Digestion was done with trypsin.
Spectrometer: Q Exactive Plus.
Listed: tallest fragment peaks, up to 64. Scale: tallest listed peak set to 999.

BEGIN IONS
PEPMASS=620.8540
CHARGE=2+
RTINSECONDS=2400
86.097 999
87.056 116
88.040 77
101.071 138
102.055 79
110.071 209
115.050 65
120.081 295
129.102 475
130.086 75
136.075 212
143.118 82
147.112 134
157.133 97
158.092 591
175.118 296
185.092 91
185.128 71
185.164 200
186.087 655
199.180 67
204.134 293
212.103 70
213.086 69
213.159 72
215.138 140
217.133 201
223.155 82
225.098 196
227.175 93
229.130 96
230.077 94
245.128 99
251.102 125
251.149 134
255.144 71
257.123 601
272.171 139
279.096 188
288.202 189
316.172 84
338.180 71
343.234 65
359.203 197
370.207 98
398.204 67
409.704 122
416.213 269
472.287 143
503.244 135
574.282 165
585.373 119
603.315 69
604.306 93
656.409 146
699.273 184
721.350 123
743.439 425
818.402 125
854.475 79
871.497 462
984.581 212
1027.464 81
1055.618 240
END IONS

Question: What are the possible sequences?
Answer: [Carbamidomethyl]-GAALQSAILSPR
P(correct): 85%
Next best: none

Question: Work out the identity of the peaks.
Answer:
  86.097 imm. L/I
  186.087 b2
  257.123 b3
  158.092 a2
  871.497 y8
  743.439 y7
  175.118 y1
  1055.618 y10
  984.581 y9
  359.203 y3
  656.409 y6
  472.287 y4
  272.171 y2
  101.071 imm. Q
  585.373 y5
  87.056 a1
  370.207 b4
  157.133 internal AL-CO
  229.130 a3
  227.175 internal IL
  185.092 internal SP
  854.475 y8-NH3
  185.128 internal AL
  255.144 y2-NH3
  199.180 internal IL-CO
  115.050 b1

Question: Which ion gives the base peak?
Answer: m/z 86.097 is due to imm. L/I, that is, the immonium ion of leucine or isoleucine.